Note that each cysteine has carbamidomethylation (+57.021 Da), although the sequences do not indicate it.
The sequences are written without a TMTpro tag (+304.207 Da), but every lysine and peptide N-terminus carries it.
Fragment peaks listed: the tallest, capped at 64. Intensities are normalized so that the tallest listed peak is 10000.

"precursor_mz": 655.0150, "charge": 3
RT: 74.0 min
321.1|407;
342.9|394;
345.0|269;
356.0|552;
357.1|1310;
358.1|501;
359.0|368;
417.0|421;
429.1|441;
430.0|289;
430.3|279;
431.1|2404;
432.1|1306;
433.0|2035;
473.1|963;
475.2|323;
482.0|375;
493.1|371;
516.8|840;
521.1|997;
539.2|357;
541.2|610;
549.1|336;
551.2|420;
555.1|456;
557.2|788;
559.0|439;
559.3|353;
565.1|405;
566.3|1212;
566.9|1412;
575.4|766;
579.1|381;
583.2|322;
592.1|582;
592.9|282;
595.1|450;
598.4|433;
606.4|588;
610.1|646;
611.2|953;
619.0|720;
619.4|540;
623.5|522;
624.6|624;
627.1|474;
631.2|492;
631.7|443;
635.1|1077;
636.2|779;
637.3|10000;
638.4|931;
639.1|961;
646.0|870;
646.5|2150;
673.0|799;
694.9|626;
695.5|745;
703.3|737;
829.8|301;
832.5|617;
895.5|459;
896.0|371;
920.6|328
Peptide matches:
#1 EQDIELVEGAGTEIR, probability 0.90
Modifications: only the fixed ones | Formula: C77[13C]7H140N20[15N]2O31 | Mass error: +0.1 ppm | Bond coverage: 5 of 14 | Protein match: Putative solute binding transport lipoprotein (KY5_1078c, A0A291Q3M4) | Position in protein: 278-292 | Species: Streptomyces formicae | Precursor neutral mass: 1962.023 Da | Order taken from the database: E1-L6, G11-R15
Ion assignments: 646.5 [y(6)], 566.3 [b(7)²⁺], 516.8 [b(6)²⁺], 575.4 [y(5)], 703.3 [y(7)], 832.5 [y(8)]

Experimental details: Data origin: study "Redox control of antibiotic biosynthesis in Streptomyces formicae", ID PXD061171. Sample species: Streptomyces formicae. Sample details: material: whole-cell biomass; medium: SFM agar; time: 5 days growth. The proteins were cleaved with trypsin. For these measurements the instrument was Orbitrap Eclipse and fragmentation was done by CID. Fragments were measured at unit resolution, so match them within 0.5 m/z.